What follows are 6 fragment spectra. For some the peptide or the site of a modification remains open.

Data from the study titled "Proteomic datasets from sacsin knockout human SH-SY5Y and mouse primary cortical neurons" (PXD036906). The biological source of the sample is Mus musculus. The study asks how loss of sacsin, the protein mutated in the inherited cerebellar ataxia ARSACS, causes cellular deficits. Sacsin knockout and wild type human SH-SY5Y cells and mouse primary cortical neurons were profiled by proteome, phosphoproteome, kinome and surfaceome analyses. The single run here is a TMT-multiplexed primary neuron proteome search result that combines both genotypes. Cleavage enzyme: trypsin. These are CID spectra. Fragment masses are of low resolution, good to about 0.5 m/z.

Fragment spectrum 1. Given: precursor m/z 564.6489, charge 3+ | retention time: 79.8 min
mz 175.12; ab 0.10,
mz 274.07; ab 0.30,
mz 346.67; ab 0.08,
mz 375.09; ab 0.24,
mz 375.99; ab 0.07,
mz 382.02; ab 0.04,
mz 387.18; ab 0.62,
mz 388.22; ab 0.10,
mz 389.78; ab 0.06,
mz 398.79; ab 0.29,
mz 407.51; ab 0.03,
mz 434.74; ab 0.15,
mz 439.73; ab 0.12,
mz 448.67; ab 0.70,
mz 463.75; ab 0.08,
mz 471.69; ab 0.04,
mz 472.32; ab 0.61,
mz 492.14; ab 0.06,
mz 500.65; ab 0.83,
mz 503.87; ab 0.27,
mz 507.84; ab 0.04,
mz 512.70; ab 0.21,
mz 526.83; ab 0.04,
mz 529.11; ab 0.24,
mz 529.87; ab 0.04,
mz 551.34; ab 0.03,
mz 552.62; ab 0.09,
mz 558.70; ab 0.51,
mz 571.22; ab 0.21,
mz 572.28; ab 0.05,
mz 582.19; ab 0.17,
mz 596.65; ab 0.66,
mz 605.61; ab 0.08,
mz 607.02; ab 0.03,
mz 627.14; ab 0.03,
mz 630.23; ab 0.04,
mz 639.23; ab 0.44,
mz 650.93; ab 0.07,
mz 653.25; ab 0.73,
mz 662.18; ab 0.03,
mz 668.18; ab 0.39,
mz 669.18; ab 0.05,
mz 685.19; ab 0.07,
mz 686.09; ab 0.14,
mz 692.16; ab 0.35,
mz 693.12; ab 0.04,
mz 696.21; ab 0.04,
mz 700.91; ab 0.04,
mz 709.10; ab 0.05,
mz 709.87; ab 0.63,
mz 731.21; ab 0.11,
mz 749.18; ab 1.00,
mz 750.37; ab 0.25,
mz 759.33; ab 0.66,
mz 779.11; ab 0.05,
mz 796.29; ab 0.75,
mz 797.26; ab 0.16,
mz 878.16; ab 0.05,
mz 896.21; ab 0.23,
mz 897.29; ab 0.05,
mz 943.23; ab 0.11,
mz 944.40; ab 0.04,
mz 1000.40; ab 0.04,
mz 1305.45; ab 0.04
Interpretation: [+229.1629]-LGEYGFQN[-17.0265]AILVR
How sure: speculative, 35%
Not ruled out: [+229.1629]-LGEYGFQN[-17.0265]ALIVR [speculative, 35%]
Mass alone cannot separate the I and L versions.
Ions assigned, assuming the first: 175.12 y1; 274.07 y2; 346.67 b4++; 375.09 b5++; 382.02 b2-H2O; 387.18 y3; 388.22 y3 M+1; 398.79 y7++; 439.73 b6-H2O++; 448.67 b6++; 472.32 y8++; 500.65 y9++; 503.87 b7-H2O++; 512.70 b7++; 529.11 b3; 552.62 b8-H2O++ or b8-NH3++; 558.70 p-H2O+++; 571.22 y5; 572.28 y5 M+1; 582.19 y10++; 596.65 b9++; 653.25 b10++; 668.18 y6; 669.18 y6 M+1; 692.16 b4; 693.12 b4 M+1; 709.87 b11++; 731.21 b5-H2O; 749.18 b5; 750.37 b5 M+1; 759.33 b12++; 796.29 y7; 797.26 y7 M+1; 896.21 b6; 897.29 b6 M+1; 943.23 y8; 944.40 y8 M+1; 1000.40 y9; 1305.45 b10

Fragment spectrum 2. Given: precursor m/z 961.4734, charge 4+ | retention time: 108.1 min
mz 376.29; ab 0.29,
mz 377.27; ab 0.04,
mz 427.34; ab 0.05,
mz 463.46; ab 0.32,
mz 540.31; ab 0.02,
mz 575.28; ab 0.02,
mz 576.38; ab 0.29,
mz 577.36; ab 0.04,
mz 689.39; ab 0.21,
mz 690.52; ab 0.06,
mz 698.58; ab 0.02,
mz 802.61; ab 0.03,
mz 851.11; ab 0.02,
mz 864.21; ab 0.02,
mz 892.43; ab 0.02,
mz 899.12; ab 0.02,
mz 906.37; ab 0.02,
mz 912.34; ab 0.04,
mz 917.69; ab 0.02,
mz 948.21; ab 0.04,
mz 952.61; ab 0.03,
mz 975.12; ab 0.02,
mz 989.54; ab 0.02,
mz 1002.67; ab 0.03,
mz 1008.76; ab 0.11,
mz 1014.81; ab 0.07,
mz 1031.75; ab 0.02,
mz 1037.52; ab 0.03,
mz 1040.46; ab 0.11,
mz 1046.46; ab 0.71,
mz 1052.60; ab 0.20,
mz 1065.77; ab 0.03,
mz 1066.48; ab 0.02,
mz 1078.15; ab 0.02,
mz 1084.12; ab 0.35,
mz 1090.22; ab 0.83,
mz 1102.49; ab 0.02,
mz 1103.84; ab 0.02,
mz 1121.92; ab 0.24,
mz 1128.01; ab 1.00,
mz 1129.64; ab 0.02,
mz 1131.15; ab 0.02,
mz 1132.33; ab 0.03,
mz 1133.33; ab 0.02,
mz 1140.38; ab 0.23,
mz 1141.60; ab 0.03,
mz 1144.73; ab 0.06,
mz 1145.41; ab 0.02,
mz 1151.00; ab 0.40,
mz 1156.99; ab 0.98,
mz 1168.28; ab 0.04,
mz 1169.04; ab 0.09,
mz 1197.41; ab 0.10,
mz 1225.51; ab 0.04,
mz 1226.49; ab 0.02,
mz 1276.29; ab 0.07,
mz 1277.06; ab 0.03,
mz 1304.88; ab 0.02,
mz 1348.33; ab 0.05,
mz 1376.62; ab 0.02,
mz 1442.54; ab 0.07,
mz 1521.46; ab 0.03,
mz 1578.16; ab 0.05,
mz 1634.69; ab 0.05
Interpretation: [+229.1629]-ESESC[+57.0215]DC[+57.0215]LQGFQLTH[+57.0215]SLGGGTGSGMGTLLISK[+229.1629]
How sure: tentative, 60%
Ions assigned: 376.29 y1; 377.27 y1 M+1; 463.46 y2; 575.28 b3; 576.38 y3; 577.36 y3 M+1; 689.39 y4; 690.52 y4 M+1; 802.61 y5; 1090.22 y29+++; 1140.38 b17++; 1151.00 y21++; 1197.41 b19++; 1225.51 b20++; 1276.29 b21++; 1304.88 b22++; 1348.33 b23++; 1521.46 b27++

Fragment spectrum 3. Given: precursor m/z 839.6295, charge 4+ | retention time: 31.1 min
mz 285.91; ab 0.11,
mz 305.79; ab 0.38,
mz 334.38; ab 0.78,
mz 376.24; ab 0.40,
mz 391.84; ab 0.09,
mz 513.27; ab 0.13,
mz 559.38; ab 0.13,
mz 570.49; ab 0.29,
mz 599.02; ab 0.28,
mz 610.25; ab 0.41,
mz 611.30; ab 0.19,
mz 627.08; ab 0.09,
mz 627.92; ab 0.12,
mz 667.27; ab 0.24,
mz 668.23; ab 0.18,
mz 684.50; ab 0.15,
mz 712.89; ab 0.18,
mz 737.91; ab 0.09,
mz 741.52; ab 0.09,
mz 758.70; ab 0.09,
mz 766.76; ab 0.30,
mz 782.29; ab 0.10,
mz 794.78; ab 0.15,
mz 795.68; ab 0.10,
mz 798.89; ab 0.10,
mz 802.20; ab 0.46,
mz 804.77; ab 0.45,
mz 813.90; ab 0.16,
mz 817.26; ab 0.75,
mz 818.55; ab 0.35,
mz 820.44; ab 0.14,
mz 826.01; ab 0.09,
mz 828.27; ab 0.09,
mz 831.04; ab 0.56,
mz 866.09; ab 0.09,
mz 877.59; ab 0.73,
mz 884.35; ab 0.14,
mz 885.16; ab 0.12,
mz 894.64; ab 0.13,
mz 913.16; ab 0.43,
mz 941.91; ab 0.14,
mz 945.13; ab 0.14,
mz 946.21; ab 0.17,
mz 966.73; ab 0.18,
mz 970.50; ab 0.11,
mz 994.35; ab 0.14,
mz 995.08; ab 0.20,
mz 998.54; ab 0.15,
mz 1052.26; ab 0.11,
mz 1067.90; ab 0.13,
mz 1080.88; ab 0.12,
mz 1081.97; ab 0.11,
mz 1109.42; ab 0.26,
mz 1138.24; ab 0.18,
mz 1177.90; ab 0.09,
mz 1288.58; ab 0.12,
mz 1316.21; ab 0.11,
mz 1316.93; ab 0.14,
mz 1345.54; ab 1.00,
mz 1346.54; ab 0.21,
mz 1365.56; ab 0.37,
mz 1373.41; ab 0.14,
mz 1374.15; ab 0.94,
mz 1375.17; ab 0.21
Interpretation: [+229.1629]-TENAGDQH[+57.0215]GGGGGGGSGAAGGGGGENYDDPHK[+229.1629]
How sure: speculative, 30%
Not ruled out: [+229.1629]-TENAGDQHGGGGGGGSGAAGGGGGENYDD[+57.0215]PHK[+229.1629] [speculative, 15%]; [+229.1629]-TENAGDQHGGGGGGGSGAAGGGGGENYDDPH[+57.0215]K[+229.1629] [speculative, 10%]; [+229.1629]-TENAGDQHGGGGGGGSGAAGGGGGE[+57.0215]NYDDPHK[+229.1629] [speculative, 5%]
The doubt is over which residue is modified.
Ions assigned, assuming the first: 305.79 y3++; 376.24 y1; 513.27 y2; 559.38 y7++; 570.49 b8++; 599.02 b9++; 610.25 y3; 611.30 y3 M+1; 684.50 b12++; 712.89 b13++; 737.91 y12++; 741.52 b14++; 817.26 b6; 866.09 y16++; 877.59 b18++; 913.16 b19++; 966.73 y19++; 995.08 y20++; 998.54 b22++; 1052.26 y22++; 1080.88 y23++; 1109.42 y24++; 1316.21 b28++; 1373.41 b29++

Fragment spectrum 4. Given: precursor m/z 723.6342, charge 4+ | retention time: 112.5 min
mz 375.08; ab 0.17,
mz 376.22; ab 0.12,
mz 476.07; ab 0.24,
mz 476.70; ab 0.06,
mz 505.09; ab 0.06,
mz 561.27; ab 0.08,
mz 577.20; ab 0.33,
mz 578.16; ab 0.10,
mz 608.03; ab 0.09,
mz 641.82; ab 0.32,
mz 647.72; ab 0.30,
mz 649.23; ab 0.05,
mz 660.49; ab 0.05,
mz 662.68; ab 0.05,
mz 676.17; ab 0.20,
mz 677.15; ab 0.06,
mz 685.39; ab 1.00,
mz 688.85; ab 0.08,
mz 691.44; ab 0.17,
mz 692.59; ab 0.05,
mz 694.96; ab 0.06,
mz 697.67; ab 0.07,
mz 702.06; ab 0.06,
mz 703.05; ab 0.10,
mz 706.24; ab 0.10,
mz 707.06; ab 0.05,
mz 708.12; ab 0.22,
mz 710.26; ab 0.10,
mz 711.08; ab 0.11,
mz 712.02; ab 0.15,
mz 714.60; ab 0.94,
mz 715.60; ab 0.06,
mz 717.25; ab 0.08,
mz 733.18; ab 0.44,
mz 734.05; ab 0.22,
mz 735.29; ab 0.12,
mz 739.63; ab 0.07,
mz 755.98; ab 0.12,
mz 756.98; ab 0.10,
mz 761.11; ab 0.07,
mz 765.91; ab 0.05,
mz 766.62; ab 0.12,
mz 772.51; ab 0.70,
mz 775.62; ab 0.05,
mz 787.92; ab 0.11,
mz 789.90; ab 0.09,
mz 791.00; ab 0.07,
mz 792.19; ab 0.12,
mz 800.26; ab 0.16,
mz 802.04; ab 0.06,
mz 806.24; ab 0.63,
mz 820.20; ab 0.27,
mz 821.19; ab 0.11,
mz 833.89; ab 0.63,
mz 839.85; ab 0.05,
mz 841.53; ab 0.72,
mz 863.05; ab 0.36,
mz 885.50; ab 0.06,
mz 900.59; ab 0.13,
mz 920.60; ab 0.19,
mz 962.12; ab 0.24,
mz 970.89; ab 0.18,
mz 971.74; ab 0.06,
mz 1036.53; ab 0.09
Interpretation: [+229.1629]-LATPTYGDLNH[+57.0215]LVSATMSGVTTSLR
How sure: fair, 65%
Not ruled out: [+229.1629]-LATPTYGD[+57.0215]LNHLVSATMSGVTTSLR [speculative, 5%]
The doubt is over which residue is modified.
Ions assigned, assuming the first: 375.08 y3; 476.07 y4; 577.20 y5; 578.16 y5 M+1; 676.17 y6; 677.15 y6 M+1; 712.02 y14++; 733.18 y7; 734.05 y7 M+1; 792.19 b12++; 820.20 y8; 821.19 y8 M+1; 841.53 b13++; 920.60 b15++; 970.89 b16++ or y18-H2O++; 1036.53 b17++

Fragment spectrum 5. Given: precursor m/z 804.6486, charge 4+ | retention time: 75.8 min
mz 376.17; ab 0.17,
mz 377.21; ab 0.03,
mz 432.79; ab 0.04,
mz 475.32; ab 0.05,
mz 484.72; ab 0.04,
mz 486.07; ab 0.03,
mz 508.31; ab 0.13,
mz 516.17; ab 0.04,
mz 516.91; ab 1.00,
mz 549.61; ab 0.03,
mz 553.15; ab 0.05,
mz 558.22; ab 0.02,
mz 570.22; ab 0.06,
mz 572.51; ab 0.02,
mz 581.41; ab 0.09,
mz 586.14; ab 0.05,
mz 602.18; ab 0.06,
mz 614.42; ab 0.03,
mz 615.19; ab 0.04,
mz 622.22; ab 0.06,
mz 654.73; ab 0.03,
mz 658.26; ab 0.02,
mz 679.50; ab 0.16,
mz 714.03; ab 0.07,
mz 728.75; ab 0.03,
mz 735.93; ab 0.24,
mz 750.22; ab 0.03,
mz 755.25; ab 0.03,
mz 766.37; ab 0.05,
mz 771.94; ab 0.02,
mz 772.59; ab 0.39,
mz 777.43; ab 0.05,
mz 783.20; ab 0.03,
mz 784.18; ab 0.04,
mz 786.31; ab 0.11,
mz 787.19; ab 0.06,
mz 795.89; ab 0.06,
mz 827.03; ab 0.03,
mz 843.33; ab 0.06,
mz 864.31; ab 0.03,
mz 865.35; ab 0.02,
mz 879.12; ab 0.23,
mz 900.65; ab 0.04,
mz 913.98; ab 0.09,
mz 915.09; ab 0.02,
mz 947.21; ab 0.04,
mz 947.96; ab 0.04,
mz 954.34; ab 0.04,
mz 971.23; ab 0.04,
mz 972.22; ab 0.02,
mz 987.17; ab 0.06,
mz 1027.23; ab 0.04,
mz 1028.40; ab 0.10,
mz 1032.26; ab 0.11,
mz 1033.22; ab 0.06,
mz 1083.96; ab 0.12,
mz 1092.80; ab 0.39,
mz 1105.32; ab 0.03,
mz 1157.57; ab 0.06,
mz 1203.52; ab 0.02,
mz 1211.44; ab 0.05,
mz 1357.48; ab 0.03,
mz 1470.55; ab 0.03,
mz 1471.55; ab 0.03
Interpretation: [+229.1629]-AYHEQLSVAEITNAC[+47.9847]FEPANQM[+15.9949]VK[+229.1629]
How sure: good, 90%
Share of listed intensity explained: 60% | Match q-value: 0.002 | Residues the ladder does not order: A1-V8, A9-E10, C15-F16, P18-N20
Ions assigned: 376.17 y1; 377.21 y1 M+1; 475.32 y2; 516.91 y7++; 581.41 y8++; 622.22 y3; 679.50 b10++; 735.93 b11++; 750.22 y4; 786.31 b12++; 843.33 b13++; 879.12 b14++; 1028.40 b16++; 1032.26 y7; 1033.22 y7 M+1; 1083.96 b17-NH3++ or b17-H2O++; 1092.80 b17++; 1157.57 b8; 1357.48 b10; 1470.55 b11; 1471.55 b11 M+1

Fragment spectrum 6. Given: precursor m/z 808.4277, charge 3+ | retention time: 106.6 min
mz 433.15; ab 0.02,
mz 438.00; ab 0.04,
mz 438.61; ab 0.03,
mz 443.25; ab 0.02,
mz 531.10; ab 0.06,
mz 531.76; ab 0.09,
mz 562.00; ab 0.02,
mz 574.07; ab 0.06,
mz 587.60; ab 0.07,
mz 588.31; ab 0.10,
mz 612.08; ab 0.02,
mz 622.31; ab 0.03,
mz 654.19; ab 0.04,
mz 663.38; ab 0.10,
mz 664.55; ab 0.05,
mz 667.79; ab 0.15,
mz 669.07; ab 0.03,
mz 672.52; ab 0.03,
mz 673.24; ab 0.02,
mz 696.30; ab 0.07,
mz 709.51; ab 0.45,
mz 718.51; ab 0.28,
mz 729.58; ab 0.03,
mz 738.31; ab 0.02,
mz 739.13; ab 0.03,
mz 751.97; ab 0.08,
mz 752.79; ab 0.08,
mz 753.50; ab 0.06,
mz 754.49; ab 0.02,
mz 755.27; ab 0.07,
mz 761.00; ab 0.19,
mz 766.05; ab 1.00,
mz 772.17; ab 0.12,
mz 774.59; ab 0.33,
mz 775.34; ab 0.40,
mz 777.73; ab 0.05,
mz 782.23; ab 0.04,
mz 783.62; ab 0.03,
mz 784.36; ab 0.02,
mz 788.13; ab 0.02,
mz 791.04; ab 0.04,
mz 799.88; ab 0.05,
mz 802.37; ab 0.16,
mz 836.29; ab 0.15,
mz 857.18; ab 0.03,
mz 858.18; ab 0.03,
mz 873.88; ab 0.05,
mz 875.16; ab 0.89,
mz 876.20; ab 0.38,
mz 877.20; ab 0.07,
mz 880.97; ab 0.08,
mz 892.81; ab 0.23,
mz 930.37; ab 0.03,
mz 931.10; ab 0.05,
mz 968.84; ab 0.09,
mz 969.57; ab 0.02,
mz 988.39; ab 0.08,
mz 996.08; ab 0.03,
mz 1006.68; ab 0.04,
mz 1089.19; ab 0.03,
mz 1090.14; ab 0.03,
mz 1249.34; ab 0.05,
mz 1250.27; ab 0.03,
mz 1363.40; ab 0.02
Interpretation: [+229.1629]-LFTFHADIC[+57.0215]TLPDTE[+57.0215]K[+229.1629]
How sure: good, 90%
Share of listed intensity explained: 41% | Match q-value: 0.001 | Residues the ladder does not order: L1-F4, H5-A6, L11-D13, T14-K16
Ions assigned: 531.76 b7++; 588.31 b8++; 663.38 y3; 664.55 y3 M+1; 667.79 b9++; 709.51 b10-H2O++; 718.51 b10++; 738.31 b4; 739.13 y10++; 774.59 y11++ or b11++; 802.37 p-H2O+++; 875.16 y5 or b5; 880.97 b13++; 988.39 y6; 1249.34 y8; 1250.27 y8 M+1